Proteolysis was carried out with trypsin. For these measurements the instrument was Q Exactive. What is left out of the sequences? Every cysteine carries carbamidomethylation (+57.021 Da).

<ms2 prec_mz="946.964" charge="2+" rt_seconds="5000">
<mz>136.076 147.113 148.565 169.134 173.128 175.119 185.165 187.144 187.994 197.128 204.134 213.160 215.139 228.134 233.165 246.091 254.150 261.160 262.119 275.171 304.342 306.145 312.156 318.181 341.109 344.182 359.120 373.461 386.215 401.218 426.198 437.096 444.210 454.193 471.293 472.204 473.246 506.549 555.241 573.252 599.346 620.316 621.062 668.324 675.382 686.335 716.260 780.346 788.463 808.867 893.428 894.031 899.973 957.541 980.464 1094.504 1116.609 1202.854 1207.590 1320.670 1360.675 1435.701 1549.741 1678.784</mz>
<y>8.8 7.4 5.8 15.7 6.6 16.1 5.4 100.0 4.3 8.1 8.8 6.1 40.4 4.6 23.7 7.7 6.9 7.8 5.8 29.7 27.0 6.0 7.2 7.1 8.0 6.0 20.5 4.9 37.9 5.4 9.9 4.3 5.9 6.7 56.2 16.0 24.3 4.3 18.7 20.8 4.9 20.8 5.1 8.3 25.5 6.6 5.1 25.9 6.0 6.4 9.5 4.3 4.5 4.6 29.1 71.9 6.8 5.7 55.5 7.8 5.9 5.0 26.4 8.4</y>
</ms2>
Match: TLEGGDIINSLCFSPNR
Posterior probability: 99%
Other contenders: none found
Modifications: only the fixed ones; Molecular formula: C80H129N23O28S; Calculated monoisotopic mass: 1891.9098 Da; Intensity explained: 59%; Cleavages seen: 13 of 16; Neutral mass: 1891.913 Da; Residues the ladder does not order: T1-L2, P15-N16
Ion assignments: {"175.119": "y1", "187.144": "a2", "197.128": "b2-H2O", "215.139": "b2", "228.134": "int(IN)", "344.182": "b3", "359.120": "int(EGGD)", "386.215": "y3", "473.246": "y4", "555.241": "b6-H2O", "573.252": "b6", "620.316": "y5", "668.324": "b7-H2O", "686.335": "b7", "780.346": "y6", "893.428": "y7", "980.464": "y8", "1094.504": "y9", "1207.590": "y10", "1320.670": "y11", "1435.701": "y12", "1549.741": "y14", "1678.784": "y15"}